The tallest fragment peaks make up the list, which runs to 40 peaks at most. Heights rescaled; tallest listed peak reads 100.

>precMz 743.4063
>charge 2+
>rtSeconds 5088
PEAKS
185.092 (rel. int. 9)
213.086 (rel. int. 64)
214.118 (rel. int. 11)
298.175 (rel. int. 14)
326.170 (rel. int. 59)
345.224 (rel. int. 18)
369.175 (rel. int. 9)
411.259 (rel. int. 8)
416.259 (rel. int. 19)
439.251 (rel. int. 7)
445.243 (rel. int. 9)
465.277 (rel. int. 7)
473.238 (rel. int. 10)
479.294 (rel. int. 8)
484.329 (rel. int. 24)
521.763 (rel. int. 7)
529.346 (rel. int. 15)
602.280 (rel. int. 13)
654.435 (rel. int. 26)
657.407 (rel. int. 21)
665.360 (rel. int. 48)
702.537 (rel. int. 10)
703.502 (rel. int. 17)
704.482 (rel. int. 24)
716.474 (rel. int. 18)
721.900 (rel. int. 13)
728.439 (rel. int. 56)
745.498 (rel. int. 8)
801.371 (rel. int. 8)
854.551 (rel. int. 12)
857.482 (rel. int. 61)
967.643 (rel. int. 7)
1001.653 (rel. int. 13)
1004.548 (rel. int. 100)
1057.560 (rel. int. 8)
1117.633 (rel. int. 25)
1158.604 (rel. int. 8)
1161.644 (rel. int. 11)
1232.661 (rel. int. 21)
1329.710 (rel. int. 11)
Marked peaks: 345.224 = y3, 416.259 = y4, 529.346 = y5, 657.407 = y6, 728.439 = y7, 857.482 = y8, 1004.548 = y9, 1117.633 = y10, 1232.661 = y11, 1329.710 = y12, 665.360 = y12^2, 369.175 = b3, 185.092 = internal-PD-28, 213.086 = internal-PD, 326.170 = internal-PDI, 473.238 = internal-PDIF, 602.280 = internal-PDIFE
First choice: (carb)-LPDIFEAQIAGLR
Confidence: near certain
Modified residues: carbamylation on the N-terminus
Molecular formula: C67H108N18O20
Theoretical neutral mass: 1484.7987 Da
Mass error: -0.5 ppm
Observed mass: 1484.798 Da
Order not fixed by the main ion series: G11-R13

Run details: The sample was sourced from Homo sapiens. Conditions of this sample: strain: BT-474; material: cultured breast cancer cells; extract: full proteome, hydrophilic strong anion exchange fractionation; fraction: 12. The digest was prepared with trypsin. For these spectra the fragmentation method was HCD.